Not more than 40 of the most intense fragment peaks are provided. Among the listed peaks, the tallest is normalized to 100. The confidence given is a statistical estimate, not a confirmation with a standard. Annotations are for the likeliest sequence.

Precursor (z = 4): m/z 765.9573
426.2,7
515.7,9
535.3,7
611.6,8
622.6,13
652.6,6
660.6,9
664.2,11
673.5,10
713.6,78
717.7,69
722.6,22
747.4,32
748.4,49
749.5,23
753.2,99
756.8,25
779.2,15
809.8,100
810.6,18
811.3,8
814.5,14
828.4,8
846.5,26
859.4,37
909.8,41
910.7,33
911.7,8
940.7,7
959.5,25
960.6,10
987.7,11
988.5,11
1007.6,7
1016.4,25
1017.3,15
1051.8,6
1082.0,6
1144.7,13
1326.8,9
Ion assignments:
mz,ion
535.3,b5
622.6,b13^2
713.6,b15-18^2
717.7,y13^2
722.6,b15^2
753.2,y14^2
779.2,b16^2
809.8,y15^2
814.5,b17^2
828.4,b8-18
846.5,b8
859.4,y16^2
909.8,y17^2
959.5,b9
960.6,b9+i
987.7,y19^2
1016.4,y20^2
1051.8,y21^2
1144.7,b12
1326.8,b14-18
Hits: {"FGSENPTIIAGGVTVLAVPLILSLVLNKPK": "90%"}
Elemental formula: C143H242N34O39 | Error: +0.1 ppm | Matched intensity: 68% | Bonds covered: 11 of 29 | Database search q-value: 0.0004 | Residues the ladder does not order: F1-N5, P6-I8, V18-K30

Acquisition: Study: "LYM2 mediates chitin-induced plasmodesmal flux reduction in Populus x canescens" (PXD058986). Derived from Populus tremula x Populus alba. The study asks whether poplar LYM2 paralogs and PcLYM2-2 splice variants are made as proteins and bind chitin. Leaf protein extracts of soil-grown grey poplar were enriched on chitin magnetic beads, and the pull-downs were separated by SDS-PAGE, digested in-gel and analysed by LC-MS/MS; there is no control group. The sample: strain: INRA 717-1B4; material: leaf; extract: chitin bead affinity pull-down, SDS-PAGE gel slice in-gel tryptic digest. The peptides result from digestion with trypsin. For these measurements the instrument was LTQ Orbitrap Velos. Expect fragment mass errors of up to 0.5 m/z.